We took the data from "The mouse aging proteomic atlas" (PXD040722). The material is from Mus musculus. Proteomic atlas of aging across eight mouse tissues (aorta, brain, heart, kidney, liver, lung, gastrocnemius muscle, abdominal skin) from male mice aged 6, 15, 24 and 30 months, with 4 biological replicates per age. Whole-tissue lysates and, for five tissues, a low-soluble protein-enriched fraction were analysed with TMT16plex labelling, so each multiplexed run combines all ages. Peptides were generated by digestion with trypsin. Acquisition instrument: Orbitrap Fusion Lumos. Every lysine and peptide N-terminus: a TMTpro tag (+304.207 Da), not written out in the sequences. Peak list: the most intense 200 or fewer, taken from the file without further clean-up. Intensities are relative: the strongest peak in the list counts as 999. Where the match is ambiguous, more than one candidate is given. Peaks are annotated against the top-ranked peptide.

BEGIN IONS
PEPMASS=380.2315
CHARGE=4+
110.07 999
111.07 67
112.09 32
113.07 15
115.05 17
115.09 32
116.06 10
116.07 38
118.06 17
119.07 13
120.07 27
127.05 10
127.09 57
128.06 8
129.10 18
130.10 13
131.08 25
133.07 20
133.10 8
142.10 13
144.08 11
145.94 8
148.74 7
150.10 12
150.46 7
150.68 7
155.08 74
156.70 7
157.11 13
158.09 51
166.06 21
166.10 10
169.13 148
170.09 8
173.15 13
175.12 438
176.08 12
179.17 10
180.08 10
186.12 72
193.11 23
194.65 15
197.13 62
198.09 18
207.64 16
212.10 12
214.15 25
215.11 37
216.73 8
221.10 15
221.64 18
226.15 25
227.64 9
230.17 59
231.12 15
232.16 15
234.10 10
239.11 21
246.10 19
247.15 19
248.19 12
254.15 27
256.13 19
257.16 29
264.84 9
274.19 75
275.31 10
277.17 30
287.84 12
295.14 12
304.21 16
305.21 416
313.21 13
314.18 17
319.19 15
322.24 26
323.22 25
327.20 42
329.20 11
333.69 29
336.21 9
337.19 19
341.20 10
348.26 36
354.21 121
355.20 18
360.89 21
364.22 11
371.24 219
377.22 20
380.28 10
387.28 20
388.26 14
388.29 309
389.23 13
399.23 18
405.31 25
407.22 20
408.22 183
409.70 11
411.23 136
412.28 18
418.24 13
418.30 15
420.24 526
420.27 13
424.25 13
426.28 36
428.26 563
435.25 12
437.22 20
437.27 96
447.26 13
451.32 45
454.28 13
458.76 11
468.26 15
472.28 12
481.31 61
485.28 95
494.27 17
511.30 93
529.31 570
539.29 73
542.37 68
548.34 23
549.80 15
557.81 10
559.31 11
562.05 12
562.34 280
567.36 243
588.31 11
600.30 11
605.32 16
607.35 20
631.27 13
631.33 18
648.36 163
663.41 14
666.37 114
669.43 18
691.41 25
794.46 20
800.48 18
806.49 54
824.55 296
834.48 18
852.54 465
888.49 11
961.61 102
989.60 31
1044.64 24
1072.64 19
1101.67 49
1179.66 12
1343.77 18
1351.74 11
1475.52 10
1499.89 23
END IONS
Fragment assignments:
* 175.12 = y1 +R
* 274.19 = y2 +V
* 371.24 = y3 +P
* 186.12 = y3(2+)
* 428.26 = y4 +G
* 529.31 = y5 +T
* 666.37 = y6 +H
* 333.69 = y6(2+)
* 420.24 = b1 +D
* 852.54 = b2 +K
* 989.60 = b3 +H
* 364.22 = b4(3+) +T
* 157.11 = y1-H2O
* 158.09 = y1-NH3
* 257.16 = y2-NH3
* 354.21 = y3-NH3
* 411.23 = y4-NH3
* 511.30 = y5-H2O
* 648.36 = y6-H2O
* 1072.64 = b4-H2O
* 824.55 = a2
* 961.61 = a3
* 127.09 = GP-CO internal
* 155.08 = GP internal
* 169.13 = PV-CO internal
* 197.13 = PV internal
* 221.10 = HT-H2O internal
* 239.11 = HT internal
* 254.15 = GPV internal
* 256.13 = TGP internal
* 355.20 = TGPV internal
* 110.07 = Imm-H
* 112.09 = Imm-R-NH3
* 305.21 = tag ion
* 111.07 = Imm-H isotope
Assignment: DKHTGPVR, probability 99%
Molecular formula: C54[13C]14H114N16[15N]4O18
Calculated mass: 1516.8971 Da
Mass error: -0.1 ppm
Cleavages seen: 7 of 7
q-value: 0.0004
Protein's organism: Mus musculus
Neutral mass: 1516.897 Da